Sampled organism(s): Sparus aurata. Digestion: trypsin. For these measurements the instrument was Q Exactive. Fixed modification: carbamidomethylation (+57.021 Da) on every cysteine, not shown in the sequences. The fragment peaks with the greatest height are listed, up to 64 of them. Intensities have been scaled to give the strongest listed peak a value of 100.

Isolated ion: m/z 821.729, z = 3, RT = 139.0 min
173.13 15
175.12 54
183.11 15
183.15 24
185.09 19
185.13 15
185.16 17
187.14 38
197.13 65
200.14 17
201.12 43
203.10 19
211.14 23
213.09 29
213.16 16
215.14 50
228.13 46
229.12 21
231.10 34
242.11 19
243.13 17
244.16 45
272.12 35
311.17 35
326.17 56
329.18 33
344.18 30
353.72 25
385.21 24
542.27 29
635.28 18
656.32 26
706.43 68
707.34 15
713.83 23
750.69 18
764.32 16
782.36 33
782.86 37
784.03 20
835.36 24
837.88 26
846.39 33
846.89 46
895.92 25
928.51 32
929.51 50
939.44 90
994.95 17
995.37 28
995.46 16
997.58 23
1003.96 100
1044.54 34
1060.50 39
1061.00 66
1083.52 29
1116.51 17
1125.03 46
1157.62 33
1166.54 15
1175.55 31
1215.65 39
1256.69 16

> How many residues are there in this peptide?
The peptide is 20 residues long.

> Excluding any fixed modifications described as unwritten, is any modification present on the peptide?
No, none to report.

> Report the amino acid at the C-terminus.
Arginine, symbol R.

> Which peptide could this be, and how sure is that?
ITELESVQHDIDSMREEYLR
Assignment confidence: 0.99

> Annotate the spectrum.
175.12 y1; 187.14 a2; 197.13 b2-H2O; 200.14 internal-VQ-CO; 201.12 internal-DI-CO; 203.10 internal-TE-CO; 213.09 internal-TE-H2O; 215.14 b2; 228.13 internal-VQ; 229.12 internal-DI; 231.10 internal-TE; 243.13 internal-EL; 326.17 b3-H2O; 344.18 b3; 542.27 y8²⁺; 656.32 y10²⁺; 707.34 y17³⁺; 713.83 y11²⁺; 782.36 y12²⁺; 782.86 y12²⁺+i; 784.03 y19³⁺; 837.88 y13-NH3²⁺; 846.39 y13²⁺; 846.89 y13²⁺+i; 895.92 y14²⁺; 939.44 y15²⁺; 994.95 y16-H2O²⁺; 1003.96 y16²⁺; 1060.50 y17²⁺; 1061.00 y17²⁺+i; 1083.52 y8; 1116.51 y18-NH3²⁺; 1125.03 y18²⁺; 1166.54 y19-H2O²⁺; 1175.55 y19²⁺